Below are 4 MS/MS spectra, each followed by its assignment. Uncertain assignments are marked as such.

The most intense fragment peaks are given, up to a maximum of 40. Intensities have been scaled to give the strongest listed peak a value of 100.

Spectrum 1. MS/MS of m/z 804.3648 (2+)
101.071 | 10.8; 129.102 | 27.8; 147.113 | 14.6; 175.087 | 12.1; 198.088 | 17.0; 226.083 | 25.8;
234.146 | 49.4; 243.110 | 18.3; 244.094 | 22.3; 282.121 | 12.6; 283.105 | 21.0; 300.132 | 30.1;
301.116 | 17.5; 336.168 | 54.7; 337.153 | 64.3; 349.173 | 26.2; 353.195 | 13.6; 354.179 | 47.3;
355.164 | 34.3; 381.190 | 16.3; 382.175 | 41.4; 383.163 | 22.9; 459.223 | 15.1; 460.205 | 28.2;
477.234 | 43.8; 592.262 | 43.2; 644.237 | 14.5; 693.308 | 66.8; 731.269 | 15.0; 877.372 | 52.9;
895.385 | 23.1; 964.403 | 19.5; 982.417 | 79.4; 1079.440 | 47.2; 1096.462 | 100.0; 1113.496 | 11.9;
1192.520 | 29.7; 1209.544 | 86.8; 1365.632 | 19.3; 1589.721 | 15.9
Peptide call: QNGVCTDLDECRVR, tentative
Fragment matches:
101.071  a1
226.083  b2-17
243.110  b2
282.121  b3-18
283.105  b3-17
300.132  b3
381.190  b4-18
382.175  b4-17
1192.520  y10-17
1209.544  y10
1365.632  y12

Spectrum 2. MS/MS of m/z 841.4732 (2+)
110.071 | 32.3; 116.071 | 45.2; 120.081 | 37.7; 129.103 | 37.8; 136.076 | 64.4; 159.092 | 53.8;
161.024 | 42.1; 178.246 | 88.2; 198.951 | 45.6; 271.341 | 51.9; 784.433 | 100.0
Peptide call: KWLEVEIAPDIRGR, tentative
Fragment matches:
159.092  Imm-W
784.433  y7

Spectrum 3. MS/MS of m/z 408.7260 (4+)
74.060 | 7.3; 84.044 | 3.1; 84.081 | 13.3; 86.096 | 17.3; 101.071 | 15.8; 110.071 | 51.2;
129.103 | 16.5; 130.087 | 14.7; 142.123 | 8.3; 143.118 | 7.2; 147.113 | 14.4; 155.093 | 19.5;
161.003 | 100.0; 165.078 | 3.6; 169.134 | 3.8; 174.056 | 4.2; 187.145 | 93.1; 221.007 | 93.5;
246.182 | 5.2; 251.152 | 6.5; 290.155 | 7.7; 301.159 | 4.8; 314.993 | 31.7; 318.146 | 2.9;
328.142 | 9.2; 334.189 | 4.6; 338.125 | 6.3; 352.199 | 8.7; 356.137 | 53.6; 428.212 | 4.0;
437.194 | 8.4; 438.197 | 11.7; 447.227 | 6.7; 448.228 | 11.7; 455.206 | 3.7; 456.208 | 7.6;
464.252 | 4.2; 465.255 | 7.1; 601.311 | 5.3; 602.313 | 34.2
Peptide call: KNPYLICPATIGDVK, tentative
Fragment matches:
74.060  y1(2+)
84.081  Imm-K-17
86.096  Imm-L/I
129.103  y1-18
130.087  y1-17
147.113  y1
246.182  y2
352.199  y7(2+)
465.255  b8(2+)

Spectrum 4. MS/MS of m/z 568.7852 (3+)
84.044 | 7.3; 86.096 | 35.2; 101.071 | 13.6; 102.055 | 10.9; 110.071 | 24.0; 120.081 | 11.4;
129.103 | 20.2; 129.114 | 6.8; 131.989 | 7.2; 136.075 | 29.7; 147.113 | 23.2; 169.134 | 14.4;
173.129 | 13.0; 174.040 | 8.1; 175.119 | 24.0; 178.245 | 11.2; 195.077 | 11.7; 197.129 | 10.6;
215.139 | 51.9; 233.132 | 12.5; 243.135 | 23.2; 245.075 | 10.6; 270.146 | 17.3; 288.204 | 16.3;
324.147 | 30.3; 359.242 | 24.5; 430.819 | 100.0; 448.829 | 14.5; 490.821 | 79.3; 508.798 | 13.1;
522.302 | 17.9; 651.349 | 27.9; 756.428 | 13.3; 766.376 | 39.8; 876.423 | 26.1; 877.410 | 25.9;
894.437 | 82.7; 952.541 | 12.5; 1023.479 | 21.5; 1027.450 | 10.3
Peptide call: unknown

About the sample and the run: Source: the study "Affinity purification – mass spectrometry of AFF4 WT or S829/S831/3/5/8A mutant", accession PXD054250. The sample originates from Homo sapiens. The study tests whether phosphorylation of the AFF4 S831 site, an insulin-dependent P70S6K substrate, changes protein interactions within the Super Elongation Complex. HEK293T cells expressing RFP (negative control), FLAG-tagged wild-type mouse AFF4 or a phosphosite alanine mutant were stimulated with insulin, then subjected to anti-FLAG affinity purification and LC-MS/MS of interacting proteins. Proteins were cut into peptides with trypsin. The mass spectrometer used for acquisition was Orbitrap Fusion Lumos. Multiply charged fragments may be listed at their singly charged m/z, since the data were charge-deconvoluted.